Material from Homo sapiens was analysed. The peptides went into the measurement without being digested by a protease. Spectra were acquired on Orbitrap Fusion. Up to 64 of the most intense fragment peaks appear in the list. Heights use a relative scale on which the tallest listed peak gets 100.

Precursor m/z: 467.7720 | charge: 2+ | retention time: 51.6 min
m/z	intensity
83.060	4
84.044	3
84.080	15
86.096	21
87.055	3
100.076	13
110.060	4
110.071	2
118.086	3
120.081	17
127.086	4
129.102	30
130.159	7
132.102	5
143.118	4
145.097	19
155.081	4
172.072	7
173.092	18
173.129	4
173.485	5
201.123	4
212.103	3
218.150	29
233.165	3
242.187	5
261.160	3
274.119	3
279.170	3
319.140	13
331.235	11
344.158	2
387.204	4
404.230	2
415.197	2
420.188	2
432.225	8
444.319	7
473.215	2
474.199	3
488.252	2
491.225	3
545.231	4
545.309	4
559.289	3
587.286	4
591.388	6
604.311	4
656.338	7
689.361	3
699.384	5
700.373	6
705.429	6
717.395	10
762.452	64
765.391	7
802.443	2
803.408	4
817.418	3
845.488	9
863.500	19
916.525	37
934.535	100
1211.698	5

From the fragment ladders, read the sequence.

The precursor has m/z 467.7720 and charge 2+, which gives a neutral mass of 933.529 Da.

The y series goes from the C-terminus, and its starting value is water plus a proton (19.018):
y2 218.150: +199.132 = a gap (could be A + K, in either order)
y3 331.235: +113.085 = L/I
y4 444.319: +113.084 = L/I
y5 591.388: +147.069 = F
y6 705.429: +114.041 = N
y7 762.452: +57.023 = G
y8 863.500: +101.048 = T
What is left from the last y ion to MH+: 71.04 = A

The b-ion series, read from the N-terminus, with a start of 1.007 (one proton):
b2 173.092: +172.085 = a gap (could be A + T, in either order)
b4 344.158: +171.066 = a gap (could be G + N, in either order)
b5 491.225: +147.067 = F
b6 604.311: +113.086 = L/I
b7 717.395: +113.084 = L/I
b8 845.488: +128.093 = K
(MH+ - H2O) less the final b ion: 71.04 = A

The peptide matched here is ATGNFIIKA; its mass is calculated as 933.528 Da. Telling L from I takes more than these masses.

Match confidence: near certain, 99%
Assignments:
218.15: y(2)
331.24: y(3)
444.32: y(4)
591.39: y(5)
705.43: y(6)
762.45: y(7)
863.50: y(8)
173.09: b(2)
344.16: b(4)
491.23: b(5)
604.31: b(6)
717.40: b(7)
845.49: b(8)
201.12: y(2)-NH3
155.08: b(2)-H2O
212.10: b(3)-H2O
473.22: b(5)-H2O
474.20: b(5)-NH3
587.29: b(6)-NH3
699.38: b(7)-H2O
700.37: b(7)-NH3
145.10: a(2)
934.54: prec
172.07: int. GN
233.17: int. FI-CO
242.19: int. IK
261.16: int. FI
319.14: int. GNF
420.19: int. TGNF
432.23: int. GNFI
84.08: imm(K-NH3)
86.10: imm(L/I)
87.06: imm(N)
120.08: imm(F)